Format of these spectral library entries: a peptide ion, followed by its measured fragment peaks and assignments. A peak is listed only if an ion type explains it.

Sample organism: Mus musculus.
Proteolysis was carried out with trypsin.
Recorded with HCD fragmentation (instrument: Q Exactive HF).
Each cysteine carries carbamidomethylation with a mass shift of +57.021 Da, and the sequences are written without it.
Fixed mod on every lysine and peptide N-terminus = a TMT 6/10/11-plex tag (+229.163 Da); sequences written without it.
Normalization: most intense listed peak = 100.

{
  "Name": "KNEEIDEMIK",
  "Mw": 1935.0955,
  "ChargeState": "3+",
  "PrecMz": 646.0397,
  "peaks": [[102.055,14,"E immonium"],[230.170,100,"whole tag"],[376.275,86,"y(1)+"],[415.760,10,"b(3)++"],[480.282,29,"b(4)++"],[489.359,40,"y(2)+"],[594.337,47,"b(6)++"],[620.401,13,"y(3)+"],[658.858,29,"b(7)++"],[749.443,16,"y(4)+"],[864.472,11,"y(5)+"],[959.555,8,"b(4)+"],[1187.669,11,"b(6)+"]]
}
Confidence: 99%

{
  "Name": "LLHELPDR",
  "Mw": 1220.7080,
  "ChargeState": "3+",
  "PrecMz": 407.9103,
  "peaks": [[102.055,13,"E immonium"],[110.072,100,"H immonium"],[158.092,6,"y(1)-NH3+"],[175.119,43,"y(1)+"],[213.087,6,"int(PD)"],[230.170,49,"whole tag"],[273.119,4,"y(2)-NH3+"],[290.146,5,"y(2)+"],[297.202,8,"b(3)++"],[315.259,14,"a(1)+"],[343.254,49,"b(1)+"],[370.172,13,"y(3)-NH3+"],[387.199,24,"y(3)+"],[428.343,9,"a(2)+"],[456.338,62,"b(2)+"],[500.283,14,"y(4)+"],[593.397,8,"b(3)+"],[629.325,8,"y(5)+"]]
}
Confidence: 99%

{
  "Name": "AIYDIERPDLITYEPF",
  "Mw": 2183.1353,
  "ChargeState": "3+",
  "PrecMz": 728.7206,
  "peaks": [[102.055,7,"E immonium"],[120.081,8,"F immonium"],[136.076,32,"Y immonium"],[166.086,10,"y(1)+"],[213.087,7,"int(PD)"],[230.170,21,"whole tag"],[263.139,100,"y(2)+"],[273.212,8,"a(1)+"],[301.207,21,"b(1)+"],[386.296,4,"a(2)+"],[414.291,12,"b(2)+"],[545.808,6,"b(7)++"],[577.355,5,"b(3)+"],[651.848,55,"b(9)++"],[692.382,28,"b(4)+"],[708.390,14,"b(10)++"],[764.932,9,"b(11)++"],[805.466,7,"b(5)+"],[806.450,17,"b(12)-H2O++"],[815.456,7,"b(12)++"],[896.988,4,"b(13)++"],[934.509,7,"b(6)+"],[961.510,5,"b(14)++"],[1073.584,9,"b(7)-NH3+"]]
}
Confidence: 99%